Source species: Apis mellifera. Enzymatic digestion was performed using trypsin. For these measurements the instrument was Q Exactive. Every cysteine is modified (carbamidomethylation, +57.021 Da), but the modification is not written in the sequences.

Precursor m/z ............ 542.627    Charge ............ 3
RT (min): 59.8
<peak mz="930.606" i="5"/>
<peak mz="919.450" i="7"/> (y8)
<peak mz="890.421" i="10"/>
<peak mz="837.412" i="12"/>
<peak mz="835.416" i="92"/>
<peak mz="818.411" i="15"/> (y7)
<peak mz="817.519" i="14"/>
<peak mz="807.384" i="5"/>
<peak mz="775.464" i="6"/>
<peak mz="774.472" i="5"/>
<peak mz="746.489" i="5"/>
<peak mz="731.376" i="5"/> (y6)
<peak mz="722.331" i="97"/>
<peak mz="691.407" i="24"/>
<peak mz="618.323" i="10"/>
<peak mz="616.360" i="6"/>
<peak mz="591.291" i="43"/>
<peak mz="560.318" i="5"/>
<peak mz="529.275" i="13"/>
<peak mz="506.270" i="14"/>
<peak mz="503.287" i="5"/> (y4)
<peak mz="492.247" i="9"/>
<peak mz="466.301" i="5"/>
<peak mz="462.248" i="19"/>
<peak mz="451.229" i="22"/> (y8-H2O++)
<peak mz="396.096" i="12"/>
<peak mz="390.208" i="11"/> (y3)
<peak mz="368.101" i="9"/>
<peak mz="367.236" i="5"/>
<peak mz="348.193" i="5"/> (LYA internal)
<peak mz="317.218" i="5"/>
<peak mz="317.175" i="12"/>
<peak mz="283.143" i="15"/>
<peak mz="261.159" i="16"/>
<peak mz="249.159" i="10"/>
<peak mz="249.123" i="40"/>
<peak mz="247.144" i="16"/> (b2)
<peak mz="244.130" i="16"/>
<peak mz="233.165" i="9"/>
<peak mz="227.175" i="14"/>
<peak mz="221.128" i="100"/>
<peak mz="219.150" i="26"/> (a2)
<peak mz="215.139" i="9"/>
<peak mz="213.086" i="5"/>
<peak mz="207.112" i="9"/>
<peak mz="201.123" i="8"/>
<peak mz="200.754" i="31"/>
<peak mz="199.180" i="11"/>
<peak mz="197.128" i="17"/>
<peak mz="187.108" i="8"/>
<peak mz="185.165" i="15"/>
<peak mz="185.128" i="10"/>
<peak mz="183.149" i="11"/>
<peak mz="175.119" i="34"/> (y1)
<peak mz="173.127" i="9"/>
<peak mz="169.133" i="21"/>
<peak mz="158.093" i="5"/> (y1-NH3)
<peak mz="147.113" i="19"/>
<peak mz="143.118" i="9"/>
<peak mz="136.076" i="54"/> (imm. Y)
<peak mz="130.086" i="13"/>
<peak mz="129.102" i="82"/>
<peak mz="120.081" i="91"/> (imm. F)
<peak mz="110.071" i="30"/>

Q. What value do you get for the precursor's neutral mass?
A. 1624.859 Da [(m/z − 1.00728) × 3].

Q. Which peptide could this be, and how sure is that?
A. VFLYALTSNNLQSR
Confidence: 0.99

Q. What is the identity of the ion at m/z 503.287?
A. m/z: 503.287 | Ion: y4 | Description: the last 4 residues (LQSR), charge 1+

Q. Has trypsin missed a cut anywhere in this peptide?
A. Zero.